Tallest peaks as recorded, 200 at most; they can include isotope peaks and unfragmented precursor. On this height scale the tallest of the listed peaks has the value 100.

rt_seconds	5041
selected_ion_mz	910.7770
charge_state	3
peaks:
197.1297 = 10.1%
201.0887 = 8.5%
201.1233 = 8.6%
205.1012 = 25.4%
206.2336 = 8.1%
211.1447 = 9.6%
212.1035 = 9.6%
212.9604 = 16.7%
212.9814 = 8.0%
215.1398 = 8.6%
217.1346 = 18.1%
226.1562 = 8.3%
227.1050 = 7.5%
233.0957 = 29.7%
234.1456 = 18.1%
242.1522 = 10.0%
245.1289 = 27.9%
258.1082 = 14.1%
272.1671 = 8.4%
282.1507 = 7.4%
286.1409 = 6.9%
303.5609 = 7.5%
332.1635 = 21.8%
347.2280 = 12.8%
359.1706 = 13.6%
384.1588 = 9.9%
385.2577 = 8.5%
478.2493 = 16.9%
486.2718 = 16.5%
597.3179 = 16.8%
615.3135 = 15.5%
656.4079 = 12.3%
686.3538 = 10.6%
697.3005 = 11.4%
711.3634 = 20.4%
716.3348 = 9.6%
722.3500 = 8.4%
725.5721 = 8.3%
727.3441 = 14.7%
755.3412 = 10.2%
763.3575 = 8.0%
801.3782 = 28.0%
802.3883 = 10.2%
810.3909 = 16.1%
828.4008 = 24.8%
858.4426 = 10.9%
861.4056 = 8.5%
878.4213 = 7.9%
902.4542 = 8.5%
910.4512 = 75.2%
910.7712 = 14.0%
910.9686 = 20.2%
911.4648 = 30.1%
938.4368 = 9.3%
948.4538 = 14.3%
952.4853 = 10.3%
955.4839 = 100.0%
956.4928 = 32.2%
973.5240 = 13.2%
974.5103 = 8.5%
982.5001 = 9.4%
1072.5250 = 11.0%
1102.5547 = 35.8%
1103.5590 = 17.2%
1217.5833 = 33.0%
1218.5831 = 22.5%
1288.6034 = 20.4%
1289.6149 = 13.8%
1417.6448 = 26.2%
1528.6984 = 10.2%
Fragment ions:
234.15  y2
347.23  y3
597.32  y5
711.36  y6
858.44  y7
955.48  y8
478.25  y8++
1102.55  y9
1217.58  y10
1288.60  y11
1417.64  y12
233.10  b2
332.16  b3
828.40  b7
1072.53  b9
1528.70  y13-NH3
697.30  b6-H2O
810.39  b7-H2O
205.10  a2
910.77  precursor+++
201.09  internal EA
201.12  internal LS
211.14  internal LP
217.13  internal PF-CO
245.13  internal PF
258.11  internal QE
359.17  internal PFN
486.27  internal PFIQ
615.31  internal PFIQE
686.35  internal PFIQEA
722.35  internal PFNSYL
956.49  y8 13C
1103.56  y9 13C
1218.58  y10 13C
1289.61  y11 13C
Hits:
1) TMVYYGLPFIQEADFPFNSYLSK (prob. 0.99)
Chemical formula: C131H184N26O36S; Cleavages seen: 14 of 22; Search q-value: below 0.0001; Protein match: Amino acid transporter heavy chain SLC3A1 (SLC3A1, Q3SZF7); Organism: Bos taurus; Observed mass: 2729.309 Da; Residues the ladder does not order: T1-M2, Y4-L7, P8-F9, I10-Q11, S19-Y20, S22-K23

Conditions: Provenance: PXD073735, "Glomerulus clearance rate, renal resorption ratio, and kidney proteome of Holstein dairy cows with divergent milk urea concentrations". The sample was sourced from Bos taurus. Sample conditions: strain: German Holstein; material: kidney cortex and medulla; medium: total mixed ration, 15% crude protein. The protease used was trypsin. The mass spectrometer was Q Exactive HF.